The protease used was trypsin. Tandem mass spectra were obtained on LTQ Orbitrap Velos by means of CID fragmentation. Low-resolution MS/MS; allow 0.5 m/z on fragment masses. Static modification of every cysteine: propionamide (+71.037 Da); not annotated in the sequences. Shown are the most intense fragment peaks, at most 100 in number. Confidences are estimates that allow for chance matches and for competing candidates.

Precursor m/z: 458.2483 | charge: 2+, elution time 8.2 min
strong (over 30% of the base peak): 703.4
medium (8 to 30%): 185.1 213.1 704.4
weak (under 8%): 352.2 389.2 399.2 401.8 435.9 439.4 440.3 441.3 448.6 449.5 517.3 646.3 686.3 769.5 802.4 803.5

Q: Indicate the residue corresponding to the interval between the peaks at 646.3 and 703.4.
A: The residue mass of glycine (G) is 57.0, which matches the gap of 57.1.

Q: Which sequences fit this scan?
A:
1) IVGEQNQK: firm

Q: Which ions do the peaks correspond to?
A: 389.2 (y3) | 517.3 (y4) | 646.3 (y5) | 703.4 (y6) | 352.2 (y6++) | 802.4 (y7) | 401.8 (y7++) | 213.1 (b2) | 399.2 (b4) | 769.5 (b7) | 686.3 (y6-NH3) | 185.1 (a2) | 449.5 (parent-H2O++) | 704.4 (y6 M+1) | 803.5 (y7 M+1)